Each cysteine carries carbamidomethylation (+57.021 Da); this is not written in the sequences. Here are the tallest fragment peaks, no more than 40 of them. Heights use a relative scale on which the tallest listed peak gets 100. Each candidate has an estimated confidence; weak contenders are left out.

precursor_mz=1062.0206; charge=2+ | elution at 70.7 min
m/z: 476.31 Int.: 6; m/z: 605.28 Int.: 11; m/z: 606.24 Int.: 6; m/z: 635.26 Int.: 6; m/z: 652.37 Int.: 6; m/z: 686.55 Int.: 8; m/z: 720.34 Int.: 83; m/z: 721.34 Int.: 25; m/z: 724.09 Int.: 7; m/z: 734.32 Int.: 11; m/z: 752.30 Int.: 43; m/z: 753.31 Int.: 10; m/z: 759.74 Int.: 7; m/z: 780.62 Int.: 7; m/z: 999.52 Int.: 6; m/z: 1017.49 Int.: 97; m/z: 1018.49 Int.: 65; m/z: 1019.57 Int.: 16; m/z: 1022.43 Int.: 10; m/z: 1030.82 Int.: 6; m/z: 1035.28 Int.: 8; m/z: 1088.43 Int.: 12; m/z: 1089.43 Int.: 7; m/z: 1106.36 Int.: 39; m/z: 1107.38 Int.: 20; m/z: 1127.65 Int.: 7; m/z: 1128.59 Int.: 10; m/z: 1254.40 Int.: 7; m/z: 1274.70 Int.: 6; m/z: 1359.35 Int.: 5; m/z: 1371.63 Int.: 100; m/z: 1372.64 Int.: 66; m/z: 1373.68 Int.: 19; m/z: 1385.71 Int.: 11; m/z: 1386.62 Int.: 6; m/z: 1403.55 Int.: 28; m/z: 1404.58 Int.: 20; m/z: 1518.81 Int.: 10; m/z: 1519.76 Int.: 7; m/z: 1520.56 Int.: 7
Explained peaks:
720.34 → y_6
1017.49 → y_9 +PSI
1274.70 → y_11 +EQ
1371.63 → y_12 +P
686.55 → y_12^2
1518.81 → y_13 +F
759.74 → y_13^2
476.31 → b_5
752.30 → b_7 +EF
1106.36 → b_10 +PEQ
1403.55 → b_13 +PSI
999.52 → y_9-H2O
1127.65 → y_10-H2O
1128.59 → y_10-NH3
734.32 → b_7-H2O
1088.43 → b_10-H2O
1385.71 → b_13-H2O
605.28 → b_6 or y_5-H2O
721.34 → y_6 isotope
753.31 → b_7 isotope
1018.49 → y_9 isotope
1107.38 → b_10 isotope
1372.64 → y_12 isotope
1404.58 → b_13 isotope
1519.76 → y_13 isotope
Best match: DVGGFEFPEQPSIPTEVFK - probable
Mods: none | Molecular formula: C99H143N21O31 | Mass error: +0.4 ppm | Bond coverage: 6 of 18 | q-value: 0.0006 | From protein: Fatty acyl-CoA reductase (TCDM_06967, V5AVK6) | Protein positions: 568-586 | Observed mass: 2122.027 Da | Order taken from the database: D1-F5, E9-Q10, P11-I13, P14-K19

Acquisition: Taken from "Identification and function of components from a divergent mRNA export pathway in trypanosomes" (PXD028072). Origin (species): Trypanosoma cruzi Dm28c. Experimental condition: strain: Dm28c; treatment: pull-down bait TcSub2. The enzyme used for digestion was trypsin. Run on LTQ Orbitrap XL ETD. Fragments were measured at unit resolution, so match them within 0.5 m/z.